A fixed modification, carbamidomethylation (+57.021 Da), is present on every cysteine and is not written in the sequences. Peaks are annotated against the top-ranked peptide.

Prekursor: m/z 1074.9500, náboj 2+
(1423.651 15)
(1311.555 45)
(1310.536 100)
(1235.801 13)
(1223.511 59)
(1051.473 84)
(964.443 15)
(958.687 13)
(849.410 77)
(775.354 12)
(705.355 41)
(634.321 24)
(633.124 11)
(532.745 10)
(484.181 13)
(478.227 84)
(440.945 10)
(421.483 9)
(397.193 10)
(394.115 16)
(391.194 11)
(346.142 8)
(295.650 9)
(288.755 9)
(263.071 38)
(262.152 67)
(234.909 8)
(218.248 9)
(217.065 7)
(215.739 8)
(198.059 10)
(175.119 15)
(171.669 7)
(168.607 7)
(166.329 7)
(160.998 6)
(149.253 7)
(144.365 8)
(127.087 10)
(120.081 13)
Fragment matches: y1 +R 175.119, y2 +S 262.152, y3 +E 391.194, y4 +S 478.227, y6 +GV 634.321, y7 +A 705.355, y9 +GS 849.410, y10 +D 964.443, y11 +S 1051.473, y13 +GD 1223.511, y14 +S 1310.536, y15 +L 1423.651, y8-NH3 775.354, int. M(ox)D 263.071, int. MM(ox)D 394.115, imm F 120.081
Peptide: AMM(ox)DFNLSGDSDGSAGVSESR
Certainty: 70%
Next best: AM(ox)MDFNLSGDSDGSAGVSESR (prob. 25%)
These differ only in where the modification sits.
Species: Homo sapiens
Observed mass: 2147.885 Da

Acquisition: The specimen is from Homo sapiens. Ion dissociation was performed by HCD.